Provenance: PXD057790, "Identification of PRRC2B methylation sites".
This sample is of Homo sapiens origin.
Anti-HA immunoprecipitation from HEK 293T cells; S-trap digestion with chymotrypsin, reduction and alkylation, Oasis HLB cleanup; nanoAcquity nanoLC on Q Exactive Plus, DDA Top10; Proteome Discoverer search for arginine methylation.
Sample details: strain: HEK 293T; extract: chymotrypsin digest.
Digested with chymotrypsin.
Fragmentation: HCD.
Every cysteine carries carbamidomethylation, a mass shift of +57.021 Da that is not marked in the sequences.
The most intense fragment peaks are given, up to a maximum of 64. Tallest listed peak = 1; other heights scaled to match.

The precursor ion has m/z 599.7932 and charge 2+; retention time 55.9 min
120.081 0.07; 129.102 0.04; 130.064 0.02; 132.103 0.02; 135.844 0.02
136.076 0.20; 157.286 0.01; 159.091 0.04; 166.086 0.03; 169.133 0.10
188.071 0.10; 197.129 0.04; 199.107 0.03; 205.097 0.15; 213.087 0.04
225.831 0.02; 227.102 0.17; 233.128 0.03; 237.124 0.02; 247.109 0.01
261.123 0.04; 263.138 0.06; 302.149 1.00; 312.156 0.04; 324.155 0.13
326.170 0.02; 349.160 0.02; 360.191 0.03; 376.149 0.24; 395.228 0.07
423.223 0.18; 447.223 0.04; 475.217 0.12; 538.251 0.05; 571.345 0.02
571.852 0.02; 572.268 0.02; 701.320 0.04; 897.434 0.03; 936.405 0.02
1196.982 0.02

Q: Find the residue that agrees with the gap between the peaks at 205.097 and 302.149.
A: Peak-to-peak difference 97.052; matches proline (P), residue mass 97.053.

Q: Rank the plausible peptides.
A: DPYVPEPVPW
Posterior probability: 99%
Next best: none found

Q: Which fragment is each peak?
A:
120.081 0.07 ?; 129.102 0.04 ?; 130.064 0.02 ?; 132.103 0.02 ?; 135.844 0.02 ?
136.076 0.20 immonium Y; 157.286 0.01 ?; 159.091 0.04 immonium W; 166.086 0.03 ?; 169.133 0.10 int(VP-CO)
188.071 0.10 ?; 197.129 0.04 int(VP); 199.107 0.03 int(PE-CO); 205.097 0.15 y1; 213.087 0.04 b2
225.831 0.02 ?; 227.102 0.17 int(PE); 233.128 0.03 int(PY-CO); 237.124 0.02 ?; 247.109 0.01 ?
261.123 0.04 int(PY); 263.138 0.06 int(YV); 302.149 1.00 y2; 312.156 0.04 ?; 324.155 0.13 int(PEP)
326.170 0.02 int(VPE); 349.160 0.02 ?; 360.191 0.03 int(PYV); 376.149 0.24 b3; 395.228 0.07 ?
423.223 0.18 int(VPEP); 447.223 0.04 a4; 475.217 0.12 b4; 538.251 0.05 ?; 571.345 0.02 ?
571.852 0.02 ?; 572.268 0.02 b5; 701.320 0.04 ?; 897.434 0.03 b8; 936.405 0.02 ?
1196.982 0.02 ?